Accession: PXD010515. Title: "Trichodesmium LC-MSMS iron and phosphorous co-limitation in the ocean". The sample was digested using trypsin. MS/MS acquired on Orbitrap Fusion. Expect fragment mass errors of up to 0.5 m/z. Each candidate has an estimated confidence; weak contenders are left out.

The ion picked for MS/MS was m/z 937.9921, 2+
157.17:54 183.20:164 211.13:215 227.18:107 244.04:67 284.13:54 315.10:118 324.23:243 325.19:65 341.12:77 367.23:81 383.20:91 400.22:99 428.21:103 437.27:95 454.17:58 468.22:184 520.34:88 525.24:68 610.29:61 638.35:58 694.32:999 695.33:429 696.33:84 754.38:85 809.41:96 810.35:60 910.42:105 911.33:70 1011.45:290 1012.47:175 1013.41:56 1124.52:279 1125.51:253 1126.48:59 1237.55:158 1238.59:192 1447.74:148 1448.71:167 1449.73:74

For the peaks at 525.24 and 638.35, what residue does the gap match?
The spacing of 113.11 matches leucine or isoleucine (L/I), whose residue mass is 113.08.

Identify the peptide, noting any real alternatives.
{"LAGGEPIILTTDPETGYK": "99%"}

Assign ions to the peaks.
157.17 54 a_2
183.20 164 ?
211.13 215 ?
227.18 107 ?
244.04 67 ?
284.13 54 ?
315.10 118 ?
324.23 243 ?
325.19 65 ?
341.12 77 ?
367.23 81 y_3
383.20 91 ?
400.22 99 a_5
428.21 103 b_5
437.27 95 ?
454.17 58 ?
468.22 184 y_4
520.34 88 ?
525.24 68 b_6
610.29 61 a_7
638.35 58 b_7
694.32 999 y_6
695.33 429 y_6 13C
696.33 84 ?
754.38 85 ?
809.41 96 y_7
810.35 60 y_7 13C
910.42 105 y_8
911.33 70 y_8 13C
1011.45 290 y_9
1012.47 175 y_9 13C
1013.41 56 ?
1124.52 279 y_10
1125.51 253 ?
1126.48 59 ?
1237.55 158 y_11
1238.59 192 ?
1447.74 148 y_13
1448.71 167 y_13 13C
1449.73 74 ?

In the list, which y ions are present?
y3, y4, y6, y7, y8, y9, y10, y11 and y13.

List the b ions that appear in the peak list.
b5, b6 and b7.

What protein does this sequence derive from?
Aminotransferase (Tery_0293, Q119Q1), residues 133 to 150.